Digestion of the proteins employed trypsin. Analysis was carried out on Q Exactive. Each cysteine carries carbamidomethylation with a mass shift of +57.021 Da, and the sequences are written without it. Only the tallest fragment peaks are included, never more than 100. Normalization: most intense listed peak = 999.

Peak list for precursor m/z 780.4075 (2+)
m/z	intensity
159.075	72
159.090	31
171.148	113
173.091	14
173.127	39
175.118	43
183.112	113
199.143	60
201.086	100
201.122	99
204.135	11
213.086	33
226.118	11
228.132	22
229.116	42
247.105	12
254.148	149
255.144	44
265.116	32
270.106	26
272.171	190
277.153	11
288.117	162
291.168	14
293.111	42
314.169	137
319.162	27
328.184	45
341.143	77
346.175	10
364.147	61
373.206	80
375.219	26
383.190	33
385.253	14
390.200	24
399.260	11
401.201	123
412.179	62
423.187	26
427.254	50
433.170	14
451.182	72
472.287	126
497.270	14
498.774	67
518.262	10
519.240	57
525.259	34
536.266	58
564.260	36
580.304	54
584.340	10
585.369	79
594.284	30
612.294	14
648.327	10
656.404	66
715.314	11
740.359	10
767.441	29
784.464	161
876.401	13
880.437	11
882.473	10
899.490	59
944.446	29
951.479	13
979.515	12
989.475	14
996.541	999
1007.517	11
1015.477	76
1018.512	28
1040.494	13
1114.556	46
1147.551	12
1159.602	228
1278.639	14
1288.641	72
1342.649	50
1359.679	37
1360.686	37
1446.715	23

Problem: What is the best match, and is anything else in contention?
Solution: LSAEYPDQAISIPR
Estimated confidence: secure
Other contenders: none in contention

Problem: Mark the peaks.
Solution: internal-SA (159.075) | internal-AE-CO (173.091) | a2 (173.127) | y1 (175.118) | b2-H2O (183.112) | internal-AE (201.086) | b2 (201.122) | internal-PD (213.086) | b3-H2O (254.148) | y2-NH3 (255.144) | internal-EY-CO (265.116) | internal-SAE-H2O (270.106) | y2 (272.171) | internal-SAE (288.117) | internal-EY (293.111) | internal-PDQ (341.143) | internal-AEY (364.147) | a4 (373.206) | b4-H2O (383.190) | y3 (385.253) | b4 (401.201) | internal-PDQA (412.179) | internal-SAEY (451.182) | y4 (472.287) | y9++ (498.774) | a5 (536.266) | b5 (564.260) | y10++ (580.304) | y5 (585.369) | internal-PDQAIS (612.294) | y6 (656.404) | y7-NH3 (767.441) | y7 (784.464) | y8-NH3 (882.473) | y8 (899.490) | y9-NH3 (979.515) | y9 (996.541) | y10 (1159.602) | b12 (1288.641) | y12-NH3 (1342.649) | y12 (1359.679) | y12 isotope (1360.686) | y13 (1446.715)

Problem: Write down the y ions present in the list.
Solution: y1, y2, y3, y4, y5, y6, y7, y8, y9, y10, y12 and y13.